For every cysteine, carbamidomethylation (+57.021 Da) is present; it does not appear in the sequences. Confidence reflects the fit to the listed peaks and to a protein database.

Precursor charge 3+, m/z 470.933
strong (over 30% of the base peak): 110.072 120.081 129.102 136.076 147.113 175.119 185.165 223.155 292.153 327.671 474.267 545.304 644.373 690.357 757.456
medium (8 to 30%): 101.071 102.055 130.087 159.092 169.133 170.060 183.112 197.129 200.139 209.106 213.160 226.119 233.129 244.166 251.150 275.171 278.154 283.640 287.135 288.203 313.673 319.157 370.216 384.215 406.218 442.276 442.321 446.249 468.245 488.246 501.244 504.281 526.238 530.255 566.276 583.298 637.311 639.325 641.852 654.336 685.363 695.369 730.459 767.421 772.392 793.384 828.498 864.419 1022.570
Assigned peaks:
175.119  y1
474.267  y4
545.304  y5
644.373  y6
757.456  y7
828.498  y8
1022.570  y10
641.852  y12 2+
583.298  b5
292.153  b5 2+
654.336  b6
327.671  b6 2+
767.421  b7
384.215  b7 2+
287.135  y2-NH3
566.276  b5-NH3
283.640  b5-NH3 2+
637.311  b6-NH3
319.157  b6-NH3 2+
185.165  int LV-CO
213.160  int LV
526.238  int PYGHA
639.325  int PYGHAL
102.055  imm E
110.072  imm H
136.076  imm Y
Assignment: KPYGHALVAGIER (0.99)
Mods: none | Elemental formula: C64H103N19O17 | Calculated monoisotopic mass: 1409.7779 Da | Matched intensity: 53% | Neutral mass: 1409.777 Da | Termini: one end was not made by the enzyme

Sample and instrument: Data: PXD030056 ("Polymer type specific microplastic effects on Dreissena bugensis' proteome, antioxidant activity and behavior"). Organism of origin: Dreissena rostriformis bugensis. Quagga mussels (Dreissena bugensis) were exposed for nine days to microplastic particles of polyamide, polyethylene terephthalate, polystyrene or polylactic acid, or to ground mussel shell as a natural particle control. Behaviour, antioxidant enzyme activity and the digestive gland proteome were compared between exposure groups. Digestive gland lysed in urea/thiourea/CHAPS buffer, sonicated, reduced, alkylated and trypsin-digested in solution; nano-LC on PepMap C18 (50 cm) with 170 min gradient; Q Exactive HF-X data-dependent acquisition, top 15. The sample: material: digestive gland. Digestion protease: trypsin. The mass spectrometer used for acquisition was Q Exactive HF-X.